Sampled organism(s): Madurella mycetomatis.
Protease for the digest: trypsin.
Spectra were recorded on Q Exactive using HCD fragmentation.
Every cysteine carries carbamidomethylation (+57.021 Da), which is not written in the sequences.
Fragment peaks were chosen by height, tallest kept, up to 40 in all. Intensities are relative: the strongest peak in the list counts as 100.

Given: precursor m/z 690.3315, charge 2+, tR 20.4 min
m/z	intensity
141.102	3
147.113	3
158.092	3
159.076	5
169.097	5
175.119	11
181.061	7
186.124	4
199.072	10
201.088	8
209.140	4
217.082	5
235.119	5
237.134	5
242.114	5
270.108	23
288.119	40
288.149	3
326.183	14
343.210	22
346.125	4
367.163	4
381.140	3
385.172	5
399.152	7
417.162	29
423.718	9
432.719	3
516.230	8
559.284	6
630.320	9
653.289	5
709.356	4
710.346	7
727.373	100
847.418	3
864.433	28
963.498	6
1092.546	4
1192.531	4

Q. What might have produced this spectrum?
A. (ac)-SSAEVHPASEPAR 99%

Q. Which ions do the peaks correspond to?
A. 175.12 is y1, 343.21 is y3, 559.28 is y5, 630.32 is y6, 727.37 is y7, 864.43 is y8, 432.72 is y8++, 963.50 is y9, 1092.55 is y10, 217.08 is b2, 288.12 is b3, 417.16 is b4, 516.23 is b5, 653.29 is b6, 158.09 is y1-NH3, 326.18 is y3-NH3, 710.35 is y7-NH3, 423.72 is y8-H2O++, 199.07 is b2-H2O, 270.11 is b3-H2O, 399.15 is b4-H2O, 141.10 is PA-CO internal, 159.08 is SA internal, 169.10 is PA internal, 201.09 is AE internal, 209.14 is VH-CO internal, 235.12 is HP internal, 237.13 is VH internal, 385.17 is PASE internal

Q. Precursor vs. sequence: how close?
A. +0.5 ppm, based on a calculated m/z of 690.3311.

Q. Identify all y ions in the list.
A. y1, y3, y5, y6, y7, y8, y9 and y10.

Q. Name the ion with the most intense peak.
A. That's y7 at m/z 727.373, in other words the last 7 residues (PASEPAR), charge 1+.

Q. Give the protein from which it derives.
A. NEDD8-activating enzyme E1 catalytic subunit (MMYC01_204584, A0A175W580), residues 2 to 14.